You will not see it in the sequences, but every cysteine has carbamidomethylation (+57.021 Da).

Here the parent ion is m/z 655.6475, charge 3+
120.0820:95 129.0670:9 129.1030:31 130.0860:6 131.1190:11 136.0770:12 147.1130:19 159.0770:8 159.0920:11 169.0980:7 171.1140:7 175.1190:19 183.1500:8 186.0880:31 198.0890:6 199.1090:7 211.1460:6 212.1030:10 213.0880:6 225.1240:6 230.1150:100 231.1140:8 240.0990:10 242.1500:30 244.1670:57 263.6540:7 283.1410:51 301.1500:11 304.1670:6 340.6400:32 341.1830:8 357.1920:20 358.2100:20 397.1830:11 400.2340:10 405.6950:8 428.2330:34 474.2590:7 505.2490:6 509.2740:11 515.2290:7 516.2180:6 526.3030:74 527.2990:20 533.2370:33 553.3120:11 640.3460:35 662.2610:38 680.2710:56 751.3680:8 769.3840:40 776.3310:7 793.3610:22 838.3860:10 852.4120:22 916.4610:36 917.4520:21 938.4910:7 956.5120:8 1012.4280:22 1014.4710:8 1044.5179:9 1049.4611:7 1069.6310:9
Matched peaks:
| m/z | ion |
|---|---|
| 147.1130 | y1 |
| 244.1670 | y2 |
| 358.2100 | y3 |
| 526.3030 | y5 |
| 263.6540 | y5(2+) |
| 640.3460 | y6 |
| 769.3840 | y7 |
| 916.4610 | y8 |
| 1044.5179 | y9 |
| 199.1090 | b2 |
| 533.2370 | b5 |
| 680.2710 | b6 |
| 793.3610 | b7 |
| 1049.4611 | b9 |
| 129.1030 | y1-H2O |
| 130.0860 | y1-NH3 |
| 341.1830 | y3-NH3 |
| 509.2740 | y5-NH3 |
| 751.3680 | y7-H2O |
| 515.2290 | b5-H2O |
| 516.2180 | b5-NH3 |
| 662.2610 | b6-H2O |
| 776.3310 | b7-NH3 |
| 171.1140 | a2 |
| 169.0980 | int PA |
| 186.0880 | int AN |
| 212.1030 | int PN |
| 242.1500 | int LQ |
| 283.1410 | int NPA |
| 397.1830 | int NPAN |
| 120.0820 | immonium F |
| 136.0770 | immonium Y |
Top candidate: TPNGYM(ox)LQQFENPANPK
Conf.: 0.99
Mass error: +5.5 ppm | Share of listed intensity explained: 62% | Bonds covered: 12 of 16 | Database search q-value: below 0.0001 | Observed mass: 1963.921 Da

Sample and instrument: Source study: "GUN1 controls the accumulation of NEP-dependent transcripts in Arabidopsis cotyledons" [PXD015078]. Taxonomy: Arabidopsis thaliana. The sample: strain: Col-0; genotype: wild type; material: seedlings (cotyledons); treatment: lincomycin; time: 6 days after sowing; extract: soluble protein fraction. enzyme=trypsin. Measurements were performed with Q Exactive as the instrument.